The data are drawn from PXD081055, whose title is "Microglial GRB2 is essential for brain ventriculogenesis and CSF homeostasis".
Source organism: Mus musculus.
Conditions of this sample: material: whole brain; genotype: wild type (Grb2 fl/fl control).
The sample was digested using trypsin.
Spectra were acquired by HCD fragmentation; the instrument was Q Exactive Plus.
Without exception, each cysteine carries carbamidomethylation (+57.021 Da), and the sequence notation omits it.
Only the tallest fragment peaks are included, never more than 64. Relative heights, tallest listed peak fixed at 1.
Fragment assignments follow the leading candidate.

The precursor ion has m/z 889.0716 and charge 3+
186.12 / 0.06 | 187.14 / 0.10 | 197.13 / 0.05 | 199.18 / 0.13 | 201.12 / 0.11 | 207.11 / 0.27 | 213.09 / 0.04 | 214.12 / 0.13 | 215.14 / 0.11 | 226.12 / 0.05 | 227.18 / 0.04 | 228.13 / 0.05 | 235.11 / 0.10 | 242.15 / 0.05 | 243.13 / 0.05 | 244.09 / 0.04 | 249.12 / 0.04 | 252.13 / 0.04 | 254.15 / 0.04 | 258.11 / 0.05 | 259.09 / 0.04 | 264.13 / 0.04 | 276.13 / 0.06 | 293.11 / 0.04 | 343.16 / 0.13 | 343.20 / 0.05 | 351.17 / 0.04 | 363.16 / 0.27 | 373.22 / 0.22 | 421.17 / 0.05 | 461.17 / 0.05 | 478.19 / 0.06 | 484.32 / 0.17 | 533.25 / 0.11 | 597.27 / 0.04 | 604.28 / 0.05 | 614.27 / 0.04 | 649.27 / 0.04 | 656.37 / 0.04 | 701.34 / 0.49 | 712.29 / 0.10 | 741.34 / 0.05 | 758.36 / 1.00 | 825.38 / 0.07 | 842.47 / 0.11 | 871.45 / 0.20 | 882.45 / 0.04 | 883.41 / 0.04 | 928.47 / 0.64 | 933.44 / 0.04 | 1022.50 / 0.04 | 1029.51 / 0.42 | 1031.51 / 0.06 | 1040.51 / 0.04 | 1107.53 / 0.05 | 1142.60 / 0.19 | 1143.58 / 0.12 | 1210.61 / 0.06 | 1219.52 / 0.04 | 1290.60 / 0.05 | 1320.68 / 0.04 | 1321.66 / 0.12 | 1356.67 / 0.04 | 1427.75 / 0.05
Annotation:
373.22,y(3)
533.25,y(4)
604.28,y(5)
701.34,y(6)
351.17,y(6)(2+)
758.36,y(7)
871.45,y(8)
928.47,y(9)
1029.51,y(10)
1142.60,y(11)
235.11,b(2)
363.16,b(3)
597.27,b(5)
712.29,b(6)
825.38,b(7)
741.34,y(7)-NH3
1356.67,y(13)-CH4SO
207.11,a(2)
187.14,LT-CO internal
197.13,LT-H2O internal
215.14,LT internal
226.12,GPA internal
228.13,GLG internal
258.11,EQ internal
276.13,FQ internal
293.11,YE internal
421.17,YEQ internal
478.19,QYAD internal
Candidate: SFQYADIYEQMM[+15.9949]LTGLGPACPTR, 0.55 / SFQYADIYEQM[+15.9949]MLTGLGPACPTR, 0.45
The doubt is over which residue is modified.
Protein: Microtubule-associated protein 1A (Map1a, Q9QYR6)
Location: 1935-1957
Measured neutral mass: 2664.193 Da